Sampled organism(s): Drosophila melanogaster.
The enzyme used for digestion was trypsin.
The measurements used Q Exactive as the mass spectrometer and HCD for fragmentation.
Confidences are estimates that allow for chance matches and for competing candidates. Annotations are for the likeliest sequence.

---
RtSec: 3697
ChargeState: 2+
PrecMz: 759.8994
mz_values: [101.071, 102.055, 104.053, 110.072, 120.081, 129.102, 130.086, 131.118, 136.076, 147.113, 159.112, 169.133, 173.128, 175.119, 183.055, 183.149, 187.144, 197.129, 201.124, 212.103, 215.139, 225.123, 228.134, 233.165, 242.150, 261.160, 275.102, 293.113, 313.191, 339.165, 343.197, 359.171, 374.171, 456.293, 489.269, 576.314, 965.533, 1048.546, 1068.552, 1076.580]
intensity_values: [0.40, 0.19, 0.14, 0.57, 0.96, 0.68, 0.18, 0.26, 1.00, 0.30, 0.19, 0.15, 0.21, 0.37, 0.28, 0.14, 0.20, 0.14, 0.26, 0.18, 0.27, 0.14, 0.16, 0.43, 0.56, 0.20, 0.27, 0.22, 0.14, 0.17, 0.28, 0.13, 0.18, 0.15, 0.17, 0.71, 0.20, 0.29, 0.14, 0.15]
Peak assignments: [(147.113, "y1 +K"), (576.314, "y5"), (1048.546, "y9"), (242.150, "b2 +LQ"), (313.191, "b3 +A"), (129.102, "y1-H2O"), (130.086, "y1-NH3"), (201.124, "y2-NH3"), (225.123, "b2-NH3"), (359.171, "internal PNF"), (374.171, "internal PEF"), (101.071, "imm Q"), (102.055, "imm E"), (120.081, "imm F")]
Best hit: LQASAPEFVPNFAK [very likely]
PTMs: none
Formula: C71H107N17O20
Calculated mass: 1517.7878 Da
Precursor error: -2.4 ppm
Bonds covered: 5 of 13
Organism: Drosophila melanogaster